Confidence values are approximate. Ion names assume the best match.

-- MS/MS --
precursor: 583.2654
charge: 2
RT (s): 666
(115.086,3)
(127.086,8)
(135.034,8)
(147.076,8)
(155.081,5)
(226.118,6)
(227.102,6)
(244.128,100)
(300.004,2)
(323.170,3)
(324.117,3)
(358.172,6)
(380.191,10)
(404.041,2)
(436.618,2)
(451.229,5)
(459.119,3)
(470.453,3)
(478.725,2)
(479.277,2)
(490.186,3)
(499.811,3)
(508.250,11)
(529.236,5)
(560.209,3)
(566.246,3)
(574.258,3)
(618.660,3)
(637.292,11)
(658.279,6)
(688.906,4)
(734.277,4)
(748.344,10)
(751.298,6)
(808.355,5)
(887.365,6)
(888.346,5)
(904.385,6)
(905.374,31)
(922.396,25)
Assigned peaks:
y2+ 244.128
b9-NH3+ 905.374
b9+ 922.396
b6+ 637.292
b5+ 508.250
b4+ 380.191
a2+ 127.086
y1+ 147.076
y2-NH3+ 227.102
y3+ 358.172
y6+ 658.279
y2-H2O+ 226.118
b9-H2O+ 904.385
y5+ 529.236
int. PPQQ 451.229
b2+ 155.081
b8+ 808.355
prec-H2O++ 574.258
int. PPQ 323.170
Proposed sequence: GPPQQEGNNPQ
How sure: 99%
Could also be: none close
Modified residues: none; Elemental formula: C47H72N16O19; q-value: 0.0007; Precursor neutral mass: 1164.516 Da

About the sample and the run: Taxon: Homo sapiens. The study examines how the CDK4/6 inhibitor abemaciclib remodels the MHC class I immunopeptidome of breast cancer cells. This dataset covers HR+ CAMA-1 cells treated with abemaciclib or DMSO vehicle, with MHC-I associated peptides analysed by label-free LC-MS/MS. The sample: strain: CAMA-1; material: cell line; health: breast adenocarcinoma (HR+); treatment: vehicle (DMSO). Take into account that no protease digestion was applied to these peptides. Instrument | LTQ FT.